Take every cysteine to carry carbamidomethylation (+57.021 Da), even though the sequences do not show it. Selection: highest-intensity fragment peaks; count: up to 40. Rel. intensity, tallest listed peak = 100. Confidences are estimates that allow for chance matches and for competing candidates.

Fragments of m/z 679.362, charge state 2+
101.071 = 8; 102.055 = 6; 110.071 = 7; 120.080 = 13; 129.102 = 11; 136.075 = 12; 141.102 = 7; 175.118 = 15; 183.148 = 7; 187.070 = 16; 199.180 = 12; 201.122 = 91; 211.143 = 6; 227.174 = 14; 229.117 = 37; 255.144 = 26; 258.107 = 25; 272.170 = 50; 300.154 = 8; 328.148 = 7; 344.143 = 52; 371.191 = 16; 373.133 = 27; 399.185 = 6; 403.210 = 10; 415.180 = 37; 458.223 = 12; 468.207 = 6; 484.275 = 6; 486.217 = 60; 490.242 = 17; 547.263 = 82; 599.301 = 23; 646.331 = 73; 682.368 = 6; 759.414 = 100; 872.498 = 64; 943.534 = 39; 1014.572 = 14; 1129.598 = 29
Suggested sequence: DIDAAILVGSMPR (0.70); else DLDAAILVGSMPR (0.30)
Ions assigned, assuming the first:
175.12: y1 +R
272.17: y2 +P
403.21: y3 +M
490.24: y4 +S
547.26: y5 +G
646.33: y6 +V
759.41: y7 +L
872.50: y8 +I
943.53: y9 +A
1014.57: y10 +A
1129.60: y11 +D
229.12: b2 +DI
344.14: b3 +D
415.18: b4 +A
486.22: b5 +A
599.30: b6 +I
255.14: y2-NH3
468.21: b5-H2O
201.12: a2
458.22: a5
187.07: int(DA)
199.18: int(IL-CO)
227.17: int(IL)
258.11: int(DAA)
300.15: int(IDA)
371.19: int(IDAA)

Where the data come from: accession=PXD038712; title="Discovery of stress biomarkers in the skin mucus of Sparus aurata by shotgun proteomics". The material is from Sparus aurata. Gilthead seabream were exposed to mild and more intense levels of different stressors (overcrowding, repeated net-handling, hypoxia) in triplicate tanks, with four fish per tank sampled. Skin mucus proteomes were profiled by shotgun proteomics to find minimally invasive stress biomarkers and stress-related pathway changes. Experimental condition: material: skin mucus; treatment: hypoxia. The proteins had been digested by trypsin. Mass spectrometer used: Q Exactive.